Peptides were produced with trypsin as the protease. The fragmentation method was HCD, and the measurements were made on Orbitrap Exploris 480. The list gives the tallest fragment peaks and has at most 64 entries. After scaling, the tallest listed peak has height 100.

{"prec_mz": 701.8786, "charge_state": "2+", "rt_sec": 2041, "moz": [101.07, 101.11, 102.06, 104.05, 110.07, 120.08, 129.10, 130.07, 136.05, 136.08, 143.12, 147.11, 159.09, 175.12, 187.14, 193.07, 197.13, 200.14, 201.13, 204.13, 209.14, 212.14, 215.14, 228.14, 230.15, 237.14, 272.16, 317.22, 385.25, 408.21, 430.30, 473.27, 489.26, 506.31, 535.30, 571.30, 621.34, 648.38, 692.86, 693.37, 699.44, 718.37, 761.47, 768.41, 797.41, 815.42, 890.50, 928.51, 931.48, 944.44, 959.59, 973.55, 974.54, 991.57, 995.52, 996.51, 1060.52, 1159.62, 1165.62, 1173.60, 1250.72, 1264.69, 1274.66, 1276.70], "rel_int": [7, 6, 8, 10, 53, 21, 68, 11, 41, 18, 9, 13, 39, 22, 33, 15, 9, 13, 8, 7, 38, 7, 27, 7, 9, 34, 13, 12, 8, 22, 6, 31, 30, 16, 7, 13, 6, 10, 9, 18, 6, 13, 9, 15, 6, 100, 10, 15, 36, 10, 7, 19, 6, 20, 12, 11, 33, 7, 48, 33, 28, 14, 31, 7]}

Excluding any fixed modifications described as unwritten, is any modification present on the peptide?
No modifications to list.

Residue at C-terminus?
R, that is, arginine.

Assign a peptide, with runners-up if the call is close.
{"KTIEYFDAFLR": 0.99}

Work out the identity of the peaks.
101.11 (a1) | 102.06 (immonium E) | 120.08 (immonium F) | 136.08 (immonium Y) | 175.12 (y1) | 212.14 (b2-H2O) | 230.15 (b2) | 506.31 (y4) | 621.34 (y5) | 692.86 (prec-H2O^2) | 693.37 (prec-NH3^2) | 768.41 (y6) | 931.48 (y7) | 1060.52 (y8) | 1173.60 (y9) | 1274.66 (y10)

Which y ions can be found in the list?
y1, y4, y5, y6, y7, y8, y9 and y10.

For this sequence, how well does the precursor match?
The deviation from the calculated m/z of 701.8719 is +9.5 ppm.

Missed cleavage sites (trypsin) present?
Missed sites: 1, after K1.

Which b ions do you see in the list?
b2.